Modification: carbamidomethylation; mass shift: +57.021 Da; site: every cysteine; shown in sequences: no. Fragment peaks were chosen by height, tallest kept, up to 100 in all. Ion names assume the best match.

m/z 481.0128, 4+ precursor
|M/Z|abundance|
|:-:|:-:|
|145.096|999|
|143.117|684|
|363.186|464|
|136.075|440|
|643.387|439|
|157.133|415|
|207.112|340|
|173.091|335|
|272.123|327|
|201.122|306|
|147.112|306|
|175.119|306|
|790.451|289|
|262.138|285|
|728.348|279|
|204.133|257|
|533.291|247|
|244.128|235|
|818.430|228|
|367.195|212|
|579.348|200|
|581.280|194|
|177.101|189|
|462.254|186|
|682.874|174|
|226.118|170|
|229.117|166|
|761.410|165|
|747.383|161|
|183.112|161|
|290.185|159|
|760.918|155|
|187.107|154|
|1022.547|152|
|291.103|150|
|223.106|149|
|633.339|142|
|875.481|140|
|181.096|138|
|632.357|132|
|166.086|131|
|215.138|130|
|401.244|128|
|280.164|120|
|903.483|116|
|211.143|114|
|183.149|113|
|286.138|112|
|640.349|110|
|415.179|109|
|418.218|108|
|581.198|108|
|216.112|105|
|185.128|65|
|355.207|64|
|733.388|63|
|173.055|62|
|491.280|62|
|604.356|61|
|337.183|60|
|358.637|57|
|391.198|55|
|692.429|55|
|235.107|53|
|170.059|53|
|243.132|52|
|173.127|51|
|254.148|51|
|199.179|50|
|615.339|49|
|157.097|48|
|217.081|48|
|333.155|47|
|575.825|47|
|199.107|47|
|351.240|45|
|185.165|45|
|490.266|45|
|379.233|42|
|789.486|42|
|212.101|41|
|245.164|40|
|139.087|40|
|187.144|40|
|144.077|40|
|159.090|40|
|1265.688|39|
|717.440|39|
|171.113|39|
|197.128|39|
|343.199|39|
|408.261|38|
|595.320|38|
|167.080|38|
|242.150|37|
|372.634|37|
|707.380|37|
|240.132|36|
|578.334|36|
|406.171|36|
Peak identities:
  147.112 y1
  262.138 y2
  363.186 y3
  462.254 y4
  533.291 y5
  632.357 y6
  747.383 y7
  875.481 y8
  1022.547 y9
  575.825 y10^2
  633.339 y11^2
  682.874 y12^2
  760.918 y14^2
  818.430 y15^2
  173.091 b2
  244.128 y2-H2O
  615.339 y6-NH3
  145.096 a2
  272.123 internal DGV
  286.138 internal IDG
  343.199 internal VDK
  391.198 internal DKF
  490.266 internal VDKF
Best match: TAIDGVVDKFKDVAVTDK
Chance of being right: 99%
Elemental formula: C85H141N21O29; Theoretical neutral mass: 1920.0204 Da; Backbone bonds with an ion: 15 of 17; Protein: succinate dehydrogenase (PTTT1_LOCUS43282, A0A8J9SUC5); Location: 180-197; Species: Phaeodactylum tricornutum; Precursor neutral mass: 1920.022 Da; Residues the ladder does not order: T1-A2, G5-V6

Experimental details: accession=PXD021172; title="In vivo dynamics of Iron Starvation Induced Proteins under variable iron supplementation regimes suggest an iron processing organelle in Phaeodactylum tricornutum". Material from Phaeodactylum tricornutum was analysed. Conditions of this sample: material: cells. The sample was digested using trypsin. Spectra were acquired on Q Exactive Plus.